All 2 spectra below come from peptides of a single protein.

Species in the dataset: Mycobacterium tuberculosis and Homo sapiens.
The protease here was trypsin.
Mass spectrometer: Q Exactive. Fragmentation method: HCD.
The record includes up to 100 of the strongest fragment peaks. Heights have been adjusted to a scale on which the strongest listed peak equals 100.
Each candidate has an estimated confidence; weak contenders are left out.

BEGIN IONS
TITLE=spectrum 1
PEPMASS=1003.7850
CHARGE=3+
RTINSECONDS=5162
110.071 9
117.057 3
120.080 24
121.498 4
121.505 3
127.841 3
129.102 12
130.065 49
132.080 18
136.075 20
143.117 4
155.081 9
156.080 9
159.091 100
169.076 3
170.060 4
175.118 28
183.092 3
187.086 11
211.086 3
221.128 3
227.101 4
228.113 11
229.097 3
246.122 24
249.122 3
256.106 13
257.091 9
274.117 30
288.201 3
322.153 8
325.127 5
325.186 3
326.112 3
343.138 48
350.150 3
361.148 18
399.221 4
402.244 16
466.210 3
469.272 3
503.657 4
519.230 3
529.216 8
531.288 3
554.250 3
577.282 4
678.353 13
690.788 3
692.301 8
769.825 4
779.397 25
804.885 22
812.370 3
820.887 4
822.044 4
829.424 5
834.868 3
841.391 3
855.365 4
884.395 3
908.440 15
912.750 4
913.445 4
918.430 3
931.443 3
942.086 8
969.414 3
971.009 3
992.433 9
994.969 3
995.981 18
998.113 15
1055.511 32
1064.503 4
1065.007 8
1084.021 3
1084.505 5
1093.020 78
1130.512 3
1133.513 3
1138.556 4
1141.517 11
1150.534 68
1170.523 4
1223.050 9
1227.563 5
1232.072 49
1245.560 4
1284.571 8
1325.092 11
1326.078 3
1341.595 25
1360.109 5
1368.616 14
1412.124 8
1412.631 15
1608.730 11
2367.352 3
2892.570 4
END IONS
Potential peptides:
  WSSWYN[+0.9840]GHRPEPGLGGGDFETFENLR [0.99]
Peaks accounted for: 159.091 Imm-W, 1093.020 y20++, 1150.534 y21++, 1232.072 y22++, 343.138 b3-H2O+, 1055.511 y8+, 274.117 b2+, 175.118 y1+, 779.397 y6+, 1341.595 y12+, 120.080 Imm-F, 246.122 a2+, 804.885 y15++, 136.075 Imm-Y, 361.148 b3+, 995.981 y18++, 402.244 y3+, 1412.631 y25++ isotope, 908.440 y7+, 998.113 prec-NH3+++, 1368.616 y24++, 678.353 y5+, 256.106 b2-H2O+, 1325.092 y23++, 1141.517 y21-H2O++, 1608.730 y15+, 155.081 int PG, 1223.050 y22-H2O++, 110.071 Imm-H, 1284.571 y11+, 529.216 b4-H2O+, 692.301 b11-H2O++, 1065.007 y19++ isotope, 1412.124 y25++, 322.153 int WY-CO, 1227.563 y10+, 1360.109 y24-NH3++, 1084.505 y20-NH3++, 227.101 int PE, 1064.503 y19++, 912.750 y24+++, 769.825 b13-NH3++, 1170.523 y9+, 466.210 int N[+0.9840]GHR, 350.150 int WY, 249.122 int TF, 1084.021 y20-H2O++, 531.288 y4+, 288.201 y2+, 325.186 int PGLG, 221.128 int TF-CO, 834.868 b14++, 969.414 b18-NH3++

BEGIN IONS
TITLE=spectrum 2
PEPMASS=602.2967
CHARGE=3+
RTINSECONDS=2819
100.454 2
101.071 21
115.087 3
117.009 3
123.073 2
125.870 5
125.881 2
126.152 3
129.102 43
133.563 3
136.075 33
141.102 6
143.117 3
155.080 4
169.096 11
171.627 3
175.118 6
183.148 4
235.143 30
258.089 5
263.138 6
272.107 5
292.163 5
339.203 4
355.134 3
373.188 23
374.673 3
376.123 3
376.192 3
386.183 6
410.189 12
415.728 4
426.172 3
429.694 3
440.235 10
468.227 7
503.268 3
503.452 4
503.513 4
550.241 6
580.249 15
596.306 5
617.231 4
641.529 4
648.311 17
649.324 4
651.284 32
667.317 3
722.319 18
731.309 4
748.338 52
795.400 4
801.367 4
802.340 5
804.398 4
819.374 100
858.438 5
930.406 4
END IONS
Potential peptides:
  VYKPCGPIQPATC[+71.0371]NSR [0.90]
Peaks accounted for: 819.374 y7+, 136.075 Imm-Y, 651.284 y5+, 235.143 a2+, 373.188 b7++, 101.071 Imm-Q, 722.319 y6+, 648.311 b6+, 410.189 y7++, 169.096 int PA, 468.227 int PCGPI, 386.183 int KPCG, 141.102 int PA-CO, 263.138 b2+, 175.118 y1+, 550.241 y4+, 858.438 b8+, 802.340 y7-NH3+, 258.089 int PCG, 292.163 int YK, 339.203 int PIQ, 930.406 y8-NH3+, 155.080 int GP, 801.367 y7-H2O+, 376.192 y3+

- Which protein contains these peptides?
  Mucin-5B (MUC5B, Q9HC84, Homo sapiens).